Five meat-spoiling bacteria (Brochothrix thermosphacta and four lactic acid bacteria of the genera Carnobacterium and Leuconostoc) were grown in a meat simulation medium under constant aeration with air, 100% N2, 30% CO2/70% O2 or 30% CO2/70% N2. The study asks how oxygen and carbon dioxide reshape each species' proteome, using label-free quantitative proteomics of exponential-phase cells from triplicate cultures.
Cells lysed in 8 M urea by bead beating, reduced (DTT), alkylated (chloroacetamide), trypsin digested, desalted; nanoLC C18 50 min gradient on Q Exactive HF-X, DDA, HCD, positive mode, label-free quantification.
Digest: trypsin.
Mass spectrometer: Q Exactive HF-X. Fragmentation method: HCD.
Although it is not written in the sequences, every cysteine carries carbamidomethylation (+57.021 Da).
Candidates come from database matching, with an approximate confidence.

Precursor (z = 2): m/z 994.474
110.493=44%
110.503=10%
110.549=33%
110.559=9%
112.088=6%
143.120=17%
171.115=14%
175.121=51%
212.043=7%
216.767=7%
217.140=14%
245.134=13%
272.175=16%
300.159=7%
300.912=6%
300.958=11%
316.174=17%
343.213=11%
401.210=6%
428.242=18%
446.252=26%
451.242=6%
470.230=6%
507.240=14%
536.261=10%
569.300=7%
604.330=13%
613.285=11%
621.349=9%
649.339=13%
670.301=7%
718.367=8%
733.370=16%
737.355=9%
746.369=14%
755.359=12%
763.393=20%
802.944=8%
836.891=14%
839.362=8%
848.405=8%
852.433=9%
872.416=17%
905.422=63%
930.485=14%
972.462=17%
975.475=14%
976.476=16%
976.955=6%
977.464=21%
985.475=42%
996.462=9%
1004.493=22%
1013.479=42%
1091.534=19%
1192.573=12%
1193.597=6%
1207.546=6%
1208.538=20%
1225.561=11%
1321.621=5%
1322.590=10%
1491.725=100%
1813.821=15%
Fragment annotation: 175.121: y1 +R, 446.252: y3 +RD, 1013.479: y8, 507.240: y8²⁺, 1225.561: y10 +PD, 613.285: y10²⁺, 670.301: y11²⁺ +N, 755.359: y13²⁺ +GL, 836.891: y14²⁺ +Y, 872.416: y15²⁺ +A, 245.134: b2 +MI, 316.174: b3 +A, 536.261: b5 +YG, 649.339: b6 +L, 763.393: b7 +N, 975.475: b9 +PD, 1813.821: b16, 428.242: y3-H2O, 996.462: y8-NH3, 1207.546: y10-H2O, 1208.538: y10-NH3, 1322.590: y11-NH3, 1491.725: y13-H2O, 746.369: b7-NH3, 217.140: a2, 621.349: a6, 985.475: prec-H2O²⁺, 112.088: imm(R-NH3), 976.476: b9 13C
Best match: MIAYGLNPDTTYSDRDR
Posterior probability: 99%
Chemical formula: C84H130N24O30S
Share of listed intensity explained: 54%
Backbone bonds with an ion: 9 of 16
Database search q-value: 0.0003
Protein match: Putative pyruvate, phosphate dikinase regulatory protein (RAK27_04905, A0AAW9K6T9)